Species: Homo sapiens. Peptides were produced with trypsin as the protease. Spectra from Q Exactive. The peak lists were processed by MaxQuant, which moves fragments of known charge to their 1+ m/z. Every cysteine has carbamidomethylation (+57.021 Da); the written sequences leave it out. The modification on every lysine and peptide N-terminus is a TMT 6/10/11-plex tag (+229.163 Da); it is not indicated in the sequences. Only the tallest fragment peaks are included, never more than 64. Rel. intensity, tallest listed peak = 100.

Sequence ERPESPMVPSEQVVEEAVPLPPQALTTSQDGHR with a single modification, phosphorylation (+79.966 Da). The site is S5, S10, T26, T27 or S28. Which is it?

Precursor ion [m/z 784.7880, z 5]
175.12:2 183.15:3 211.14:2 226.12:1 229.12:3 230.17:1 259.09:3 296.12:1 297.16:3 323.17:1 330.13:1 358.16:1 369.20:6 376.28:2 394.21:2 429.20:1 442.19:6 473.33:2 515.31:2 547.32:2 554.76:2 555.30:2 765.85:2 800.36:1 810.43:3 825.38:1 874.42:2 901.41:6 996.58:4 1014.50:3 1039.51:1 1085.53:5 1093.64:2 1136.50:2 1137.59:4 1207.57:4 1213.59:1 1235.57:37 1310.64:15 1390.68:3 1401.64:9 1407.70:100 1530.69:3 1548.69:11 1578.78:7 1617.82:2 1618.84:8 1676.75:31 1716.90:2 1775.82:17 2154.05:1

The site is S5, and the peptide is written ERPES(ph)PMVPSEQVVEEAVPLPPQALTTSQDGHR. The ion evidence from b7 at 1136.50 and b8 at 1235.57 matches a modified S5 and not a modification on S10. S5, not T26, is consistent with b8 at 1235.57, y13 at 1407.70 and b12 at 1676.75. The signal assigned to b8 at 1235.57, y13 at 1407.70 and b12 at 1676.75 is compatible with S5 and not with T27.

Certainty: almost certain, 99%
Identified fragments: [(175.12, "y1"), (369.20, "y3"), (800.36, "y7"), (901.41, "y8"), (1014.50, "y9"), (1085.53, "y10"), (1213.59, "y11"), (1310.64, "y12"), (1407.70, "y13"), (1617.82, "y15"), (1716.90, "y16"), (515.31, "b2"), (1136.50, "b7"), (1235.57, "b8"), (1548.69, "b11"), (1676.75, "b12"), (1775.82, "b13"), (810.43, "b5-H3PO4"), (1137.59, "b8-H3PO4"), (1401.64, "b10-H2O"), (1530.69, "b11-H2O"), (765.85, "b11-H2O++"), (1578.78, "b12-H3PO4"), (1207.57, "a8"), (183.15, "PL-CO internal"), (211.14, "PL internal"), (226.12, "PQ internal"), (229.12, "VE internal"), (259.09, "EE internal"), (297.16, "PQA internal"), (323.17, "PPQ internal"), (330.13, "EEA internal"), (358.16, "VEE internal"), (394.21, "PPQA internal"), (429.20, "VEEA internal"), (442.19, "PSEQ internal"), (230.17, "intact tag")]